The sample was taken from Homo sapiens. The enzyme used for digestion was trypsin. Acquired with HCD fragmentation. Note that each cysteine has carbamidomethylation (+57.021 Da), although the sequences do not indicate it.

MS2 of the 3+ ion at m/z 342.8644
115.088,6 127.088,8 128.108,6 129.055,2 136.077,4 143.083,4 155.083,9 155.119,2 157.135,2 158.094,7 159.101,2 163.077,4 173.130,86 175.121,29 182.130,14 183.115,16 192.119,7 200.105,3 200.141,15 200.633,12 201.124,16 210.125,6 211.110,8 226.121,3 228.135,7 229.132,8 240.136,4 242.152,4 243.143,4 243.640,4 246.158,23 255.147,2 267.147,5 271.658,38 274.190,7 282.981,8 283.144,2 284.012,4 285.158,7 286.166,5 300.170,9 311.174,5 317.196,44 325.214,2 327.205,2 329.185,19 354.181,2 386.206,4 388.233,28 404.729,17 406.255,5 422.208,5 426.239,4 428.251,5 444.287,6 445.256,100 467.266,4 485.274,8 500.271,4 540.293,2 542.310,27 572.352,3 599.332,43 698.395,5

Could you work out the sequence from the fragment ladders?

For precursor m/z 342.8644 and charge 3+: neutral mass 1025.571 Da.

y ions read from the C-terminal end; the starting point is water plus a proton (19.018):
y1 175.121: +156.103 = R
y2 246.158: +71.037 = A
y3 317.196: +71.038 = A
y4 388.233: +71.037 = A
y5 445.256: +57.023 = G
y6 542.310: +97.054 = P
y7 599.332: +57.022 = G
y8 698.395: +99.063 = V
Whole peptide (MH+) minus the last y ion: 328.18 = a gap of unknown composition

From the N-terminus, the b series, with one proton (1.007) as its origin:
b2 201.124: +200.117 = tentatively L/I + S, or T + V, order unknown
b3 329.185: +128.061 = Q
b4 428.251: +99.066 = V
b5 485.274: +57.023 = G

From these steps alone: [200.117 Da]QVGPGAAAR.

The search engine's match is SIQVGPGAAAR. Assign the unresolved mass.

The gap of 200.117 is SI, calculated 200.116.
Its calculated mass is 1025.562 Da, and the precursor gives 1025.571.

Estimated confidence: very strong, 99%
Ions assigned: 175.121 y1, 246.158 y2, 317.196 y3, 159.101 y3++, 388.233 y4, 445.256 y5, 542.310 y6, 271.658 y6++, 599.332 y7, 300.170 y7++, 698.395 y8, 201.124 b2, 329.185 b3, 428.251 b4, 485.274 b5, 158.094 y1-NH3, 229.132 y2-NH3, 183.115 b2-H2O, 311.174 b3-H2O, 467.266 b5-H2O, 173.130 a2, 115.088 int. AA-CO, 127.088 int. GP-CO, 143.083 int. AA, 155.083 int. GP, 200.105 int. GAA, 200.141 int. QV-CO, 226.121 int. PGA, 228.135 int. QV, 242.152 int. IQ, 283.144 int. GPGA, 285.158 int. QVG